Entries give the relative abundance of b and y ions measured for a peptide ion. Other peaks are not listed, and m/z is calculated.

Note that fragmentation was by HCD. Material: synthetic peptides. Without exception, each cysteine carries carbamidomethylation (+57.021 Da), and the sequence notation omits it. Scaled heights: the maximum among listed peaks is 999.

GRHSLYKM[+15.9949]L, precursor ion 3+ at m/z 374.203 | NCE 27
- [132.102,250] y1
- [176.098,559] b3^2
- [214.130,470] b2
- [219.614,539] b4^2
- [276.156,170] b5^2
- [279.137,430] y2
- [285.651,30] y4^2
- [351.189,999] b3
- [357.688,140] b6^2
- [407.232,270] y3
- [421.735,410] b7^2
- [438.221,849] b4
- [454.239,190] y7^2
- [495.253,150] b8^2
- [551.305,629] b5
- [570.296,500] y4
- [683.380,60] y5
- [714.368,819] b6
- [770.412,30] y6
- [842.463,280] b7

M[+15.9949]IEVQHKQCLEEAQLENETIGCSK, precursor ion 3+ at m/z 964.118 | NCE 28
- [234.145,163] y2
- [261.127,469] b2
- [390.169,428] b3
- [451.197,918] y4
- [665.329,387] y6
- [706.837,184] b11^2
- [771.358,408] b12^2
- [794.371,326] y7
- [806.877,306] b13^2
- [870.906,510] b14^2
- [908.414,714] y8
- [1037.457,999] y9
- [1150.541,999] y10
- [1170.539,204] b9
- [1278.599,326] y11
- [1315.613,224] y22^2
- [1349.637,184] y12
- [1478.679,265] y13

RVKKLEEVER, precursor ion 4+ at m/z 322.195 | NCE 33
- [175.119,719] y1
- [256.177,130] b2
- [256.687,30] b4^2
- [304.162,999] y2
- [313.229,80] b5^2
- [377.750,70] b6^2
- [384.272,230] b3
- [403.230,220] y3
- [442.272,70] b7^2
- [512.367,100] b4
- [532.273,60] y4

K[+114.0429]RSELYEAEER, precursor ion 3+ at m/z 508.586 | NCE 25
- [175.119,70] y1
- [252.624,50] y4^2
- [304.162,180] y2
- [308.164,50] b4^2
- [317.146,30] y5^2
- [364.706,250] b5^2
- [398.677,220] y6^2
- [399.246,20] b2
- [433.204,260] y3
- [446.238,360] b6^2
- [455.219,20] y7^2
- [504.241,999] y4
- [510.759,340] b7^2
- [546.278,80] b8^2
- [610.799,20] b9^2
- [615.321,200] b4
- [633.284,959] y5
- [728.405,559] b5
- [796.347,340] y6
- [891.468,160] b6
- [909.431,20] y7
- [1020.511,30] b7